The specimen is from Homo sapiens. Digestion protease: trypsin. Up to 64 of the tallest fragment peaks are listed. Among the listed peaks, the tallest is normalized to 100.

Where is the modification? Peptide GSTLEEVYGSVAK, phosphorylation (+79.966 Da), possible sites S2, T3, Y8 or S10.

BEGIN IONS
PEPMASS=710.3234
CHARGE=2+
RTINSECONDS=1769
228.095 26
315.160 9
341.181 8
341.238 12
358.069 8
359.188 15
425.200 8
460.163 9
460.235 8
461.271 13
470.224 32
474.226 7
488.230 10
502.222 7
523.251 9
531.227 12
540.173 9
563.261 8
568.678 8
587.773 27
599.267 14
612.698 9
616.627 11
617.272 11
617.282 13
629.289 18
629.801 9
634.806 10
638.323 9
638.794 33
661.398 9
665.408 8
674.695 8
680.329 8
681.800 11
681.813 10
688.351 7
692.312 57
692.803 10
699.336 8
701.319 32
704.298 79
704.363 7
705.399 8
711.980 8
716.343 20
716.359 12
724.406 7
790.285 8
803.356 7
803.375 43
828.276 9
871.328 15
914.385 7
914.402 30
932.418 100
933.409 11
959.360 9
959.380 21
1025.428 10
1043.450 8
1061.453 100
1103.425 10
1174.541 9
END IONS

The position is Y8, as in GSTLEEVY(ph)GSVAK. Putting the modification on Y8 matches y5 at 461.271 and b8 at 959.380; putting it on S10 does not. The fragment evidence, y6 at 704.298, y8 at 932.418 and y9 at 1061.453, agrees with Y8 but not with T3. ion(s): y6 at 704.298, y8 at 932.418 and y9 at 1061.453 | fits: Y8 | does not fit: S2.

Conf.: 0.99
Ion assignments:
b3-18 228.10
b4-18 341.18
b4 359.19
y5 461.27
b5-18 470.22
b5 488.23
y9^2 531.23
y10^2 587.77
b6-18 599.27
b6 617.28
y11-18^2 629.29
y12^2 681.81
a7 688.35
parent-18^2 701.32
y6 704.30
b7 716.34
y7 803.38
y8-18 914.40
y8 932.42
b8 959.38
y9-18 1043.45
y9 1061.45
b10 1103.43
y10 1174.54